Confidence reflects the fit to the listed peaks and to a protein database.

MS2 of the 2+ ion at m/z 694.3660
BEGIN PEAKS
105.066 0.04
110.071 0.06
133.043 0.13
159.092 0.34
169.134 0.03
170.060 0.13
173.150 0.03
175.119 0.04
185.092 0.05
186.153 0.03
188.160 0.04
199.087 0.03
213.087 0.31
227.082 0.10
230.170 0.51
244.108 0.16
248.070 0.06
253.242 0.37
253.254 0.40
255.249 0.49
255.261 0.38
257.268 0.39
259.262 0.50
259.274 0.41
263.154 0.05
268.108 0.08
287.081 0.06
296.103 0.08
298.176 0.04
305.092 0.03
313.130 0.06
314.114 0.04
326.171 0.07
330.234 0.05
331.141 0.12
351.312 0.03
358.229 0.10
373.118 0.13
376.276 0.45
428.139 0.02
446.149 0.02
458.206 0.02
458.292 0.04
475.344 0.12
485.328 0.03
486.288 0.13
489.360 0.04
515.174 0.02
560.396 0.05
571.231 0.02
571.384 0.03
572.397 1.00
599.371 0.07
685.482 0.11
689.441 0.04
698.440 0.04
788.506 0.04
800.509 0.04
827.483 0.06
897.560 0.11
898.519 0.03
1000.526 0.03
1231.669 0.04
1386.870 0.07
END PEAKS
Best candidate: WGSC(+57.02)PDIPVK(+229.16)
ID confidence: high
Also possible: none close
Modifications: carbamidomethylation on C4 and a TMT 6/10/11-plex tag on K10; Precursor error: +0.4 ppm; Share of listed intensity explained: 40%; Bonds covered: 8 of 9; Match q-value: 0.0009; Measured neutral mass: 1386.717 Da; Residues whose order the peaks leave open: W1-G2
Matched peaks: y3 = 572.397 | cleaved tag = 230.170 | y1 = 376.276 | imm(W) = 159.092 | b2 = 244.108 | imm(C(cam)) = 133.043 | internal-C(+57.02)PD = 373.118 | b3 = 331.141 | y2 = 475.344 | y4 = 685.482 | y6 = 897.560 | internal-PDI = 326.171 | internal-GSC(+57.02)-H2O = 287.081 | b3-H2O = 313.130 | y5 = 800.509 | internal-GSC(+57.02) = 305.092

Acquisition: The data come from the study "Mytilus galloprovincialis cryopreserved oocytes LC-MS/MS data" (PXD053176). The sample derives from Mytilus galloprovincialis. Sample conditions: material: oocytes; multiplexed conditions: seawater control, DMSO 1.5 M, ethylene glycol 1.5 M, each cryoprotectant with flash freezing or monitored slow freezing; fraction: 4. Proteolysis: trypsin. For these measurements the instrument was LTQ Orbitrap Elite.